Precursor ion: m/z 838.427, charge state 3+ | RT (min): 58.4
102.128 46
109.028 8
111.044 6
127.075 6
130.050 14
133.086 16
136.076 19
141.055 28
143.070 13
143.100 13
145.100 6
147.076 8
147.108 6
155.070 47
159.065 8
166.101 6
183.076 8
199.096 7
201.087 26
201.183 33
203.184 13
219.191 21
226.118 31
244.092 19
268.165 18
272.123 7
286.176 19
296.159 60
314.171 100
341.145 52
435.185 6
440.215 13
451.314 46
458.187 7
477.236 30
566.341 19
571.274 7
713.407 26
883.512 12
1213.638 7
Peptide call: (+42.01)-ASLYVGDLPQDVNESGLFDK(+304.21) 90%
Modifications: acetylation on the N-terminus and an iTRAQ 8-plex tag on K20 | Elemental formula: C105[13C]7H173N26[15N]O38 | Intensity explained: 61% | Bonds covered: 8 of 19 | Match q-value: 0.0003 | Neutral mass: 2512.259 Da | Residues the ladder does not order: A1-S2, V5-V12, N13-S15, G16-L17
Peak labels:
ion	m/z
Imm-Y	136.076
b2-H2O	183.076
b2	201.087
PQ internal	226.118
QD internal	244.092
VGD internal	272.123
a3	286.176
b3-H2O	296.159
b3	314.171
PQD internal	341.145
YVGD internal	435.185
PQDV internal	440.215
y1	451.314
DVNE internal	458.187
b4	477.236
y2	566.341
y3	713.407
y5	883.512
y8	1213.638

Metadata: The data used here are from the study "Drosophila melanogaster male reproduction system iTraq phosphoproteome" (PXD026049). Sample source (organism): Drosophila melanogaster. The study asks how Wolbachia (wMel) infection changes the phosphoproteome of the male reproductive system of Drosophila melanogaster, in relation to spermatogenesis. Male reproductive systems from Wolbachia-infected flies and uninfected (Wolbachia-free) flies were compared in three biological replicates each using iTRAQ labelling and phosphopeptide enrichment. Recorded for this sample: material: male reproductive system (testis, accessory gland, ejaculatory duct, ejaculatory bulb); extract: TiO2 phosphopeptide enrichment; mixed conditions: Wolbachia wMel-infected and uninfected males, 3 replicates each. The peptides result from digestion with trypsin. MS2 spectra: HCD, acquired on Q Exactive HF.